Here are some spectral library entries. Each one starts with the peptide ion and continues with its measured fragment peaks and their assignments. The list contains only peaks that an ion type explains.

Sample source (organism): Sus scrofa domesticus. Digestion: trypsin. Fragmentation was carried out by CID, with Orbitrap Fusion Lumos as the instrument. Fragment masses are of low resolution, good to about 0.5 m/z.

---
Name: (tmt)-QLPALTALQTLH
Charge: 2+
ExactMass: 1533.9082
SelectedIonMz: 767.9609
m_z: [1037.57, 924.62, 1361.79, 758.88, 1379.69, 1064.40, 471.19, 1165.62, 752.26, 1266.72, 753.30, 853.37, 734.22, 611.44, 836.28, 621.10]
abundance: [100, 87, 77, 76, 73, 68, 62, 59, 55, 39, 35, 33, 30, 28, 26, 25]
assignment: ["b8", "b7", "b11-18", "prec-18^2", "b11", "y10", "b2", "b9", "b5", "b10", "b5 M+1", "b6", "b5-18", "y5 or a4", "b6-17", "b4-18"]
Confidence: 99%

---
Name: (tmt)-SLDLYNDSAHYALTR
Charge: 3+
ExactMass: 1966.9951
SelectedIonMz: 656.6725
m_z: [545.37, 760.57, 459.92, 623.24, 650.64, 380.57, 673.42, 821.36, 712.41, 1050.41, 790.40, 831.46, 1208.49, 846.96, 918.41, 888.43, 1033.42, 822.39, 517.36]
abundance: [100, 99, 92, 89, 53, 49, 43, 42, 42, 36, 28, 27, 27, 26, 24, 19, 17, 15, 15]
assignment: ["b3", "y6", "y8^2", "y5", "prec-18^3", "y6^2", "b10^2", "b5", "y12^2", "b7", "b12^2", "y7", "b9", "b13^2", "y8", "b14-18^2", "y9", "b5 M+1", "y9^2 or a3"]
Confidence: 99%

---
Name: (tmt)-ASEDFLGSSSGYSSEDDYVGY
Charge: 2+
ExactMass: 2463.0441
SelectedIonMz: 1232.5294
m_z: [1430.53, 892.30, 1034.30, 1035.30, 1036.35, 1123.49, 1518.55, 1517.50, 779.17, 949.32, 1210.46, 1105.51, 1341.30, 1267.51, 1428.35, 947.22, 1429.35, 632.24, 780.13, 1342.38]
abundance: [100, 82, 65, 48, 37, 28, 27, 27, 26, 25, 23, 21, 18, 18, 17, 17, 17, 16, 15, 15]
assignment: ["b12", "b6", "y9", "y9 M+1", "b8", "b9", "b13 M+1", "b13", "b5", "b7", "b10", "b9-18", "y12", "b11", "y13", "y8", "y13 M+1", "b4", "b5 M+1", "y12 M+1"]
Confidence: 99%